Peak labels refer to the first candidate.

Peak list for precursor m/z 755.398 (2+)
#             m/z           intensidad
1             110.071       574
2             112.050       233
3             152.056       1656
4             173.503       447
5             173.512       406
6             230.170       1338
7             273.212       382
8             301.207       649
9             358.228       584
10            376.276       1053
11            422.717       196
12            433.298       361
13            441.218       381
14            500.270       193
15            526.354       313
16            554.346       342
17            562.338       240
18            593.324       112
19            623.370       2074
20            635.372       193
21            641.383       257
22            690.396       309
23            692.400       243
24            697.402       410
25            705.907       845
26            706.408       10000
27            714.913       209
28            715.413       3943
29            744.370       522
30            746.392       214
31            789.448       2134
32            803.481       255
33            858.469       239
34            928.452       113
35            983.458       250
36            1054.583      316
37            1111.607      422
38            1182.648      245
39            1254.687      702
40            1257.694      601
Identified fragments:
  376.276 y1
  635.372 y3
  692.400 y4
  789.448 y5
  301.207 b1
  358.228 b2
  554.346 b4
  858.469 y6-H3PO4
  1054.583 y8-H3PO4
  1111.607 y9-H3PO4
  623.370 b5-H3PO4
  273.212 a1
  526.354 a4
  706.408 prec-H3PO4^2
  746.392 prec-H2O^2
  230.170 cleaved tag
Top candidate: [TMT6plex]-AGPVS[Phospho]PGC[Carbamidomethyl]VK[TMT6plex], 99%
PTMs: a TMT 6/10/11-plex tag on the N-terminus, phosphorylation on S5, carbamidomethylation on C8 and a TMT 6/10/11-plex tag on K10
Formula: C57[13C]8H111N14[15N]2O20PS
Backbone bonds with an ion: 7 of 9
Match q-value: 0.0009
Measured neutral mass: 1508.781 Da
Residues whose order the peaks leave open: P3-V4, C8-V9

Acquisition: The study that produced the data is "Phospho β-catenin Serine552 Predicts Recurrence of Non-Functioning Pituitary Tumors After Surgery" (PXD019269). This sample is of Homo sapiens origin. Phosphoproteomic comparison of non-functioning pituitary neuroendocrine tumours grouped as non-invasive/non-recurrent, invasive and recurrent, aiming to find phosphorylation markers of recurrence after surgery. Tumour lysates were pooled per subgroup, TMT 4-plex labelled, combined, fractionated into 12 fractions and each fraction run in duplicate. Sample details: material: pituitary tumour tissue; clinical group: non-functioning pituitary tumour; extract: TiO2 phosphopeptide enrichment; tmt channels: non-invasive/non-recurrent (126), invasive (127, 129), recurrent (130); fraction: bRPLC fraction 3. Peptides were produced with trypsin as the protease. Fragmentation by HCD; spectra measured on LTQ Orbitrap.